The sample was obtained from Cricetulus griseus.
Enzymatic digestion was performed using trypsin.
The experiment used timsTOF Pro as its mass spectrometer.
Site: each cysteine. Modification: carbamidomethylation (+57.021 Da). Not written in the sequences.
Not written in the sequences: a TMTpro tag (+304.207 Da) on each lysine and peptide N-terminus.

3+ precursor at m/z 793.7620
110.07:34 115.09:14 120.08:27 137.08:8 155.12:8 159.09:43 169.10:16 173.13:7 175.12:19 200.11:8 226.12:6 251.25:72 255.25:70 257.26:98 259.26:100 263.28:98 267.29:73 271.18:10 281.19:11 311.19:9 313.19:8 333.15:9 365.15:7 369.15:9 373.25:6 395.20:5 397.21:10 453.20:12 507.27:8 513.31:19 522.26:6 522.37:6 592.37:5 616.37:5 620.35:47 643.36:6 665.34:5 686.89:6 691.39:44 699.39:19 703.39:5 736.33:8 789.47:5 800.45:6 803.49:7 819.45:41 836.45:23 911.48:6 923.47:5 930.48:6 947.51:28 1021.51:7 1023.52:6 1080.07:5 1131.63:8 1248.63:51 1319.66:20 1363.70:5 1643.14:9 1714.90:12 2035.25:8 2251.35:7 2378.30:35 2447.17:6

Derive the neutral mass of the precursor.
Subtract 1.00728 from the m/z and multiply the result by 3: 2378.264 Da.

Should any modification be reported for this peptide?
No reportable modification.

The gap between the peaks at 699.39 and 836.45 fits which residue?
The separation is 137.06, consistent with histidine (H) at residue mass 137.06.

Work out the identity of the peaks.
175.12 (y1), 513.31 (y4), 699.39 (y5), 836.45 (y6), 1248.63 (y9), 1319.66 (y10), 507.27 (b2), 620.35 (b3), 691.39 (b4), 819.45 (b5), 947.51 (b6), 1131.63 (b8), 271.18 (y2-NH3), 930.48 (b6-NH3), 592.37 (a3), 110.07 (imm H), 159.09 (imm W)

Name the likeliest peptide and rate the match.
#1 DSIAQQIAPEWHWPQLR (confidence 0.90)

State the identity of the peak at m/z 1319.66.
The identity of the m/z 1319.66 peak is y10: the last 10 residues (APEWHWPQLR), charge 1+.

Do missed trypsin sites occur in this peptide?
None.

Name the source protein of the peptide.
Diphosphomevalonate decarboxylase (Mvd, G3GRT8), residues 181 to 197.

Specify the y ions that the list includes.
y1, y4, y5, y6, y9 and y10.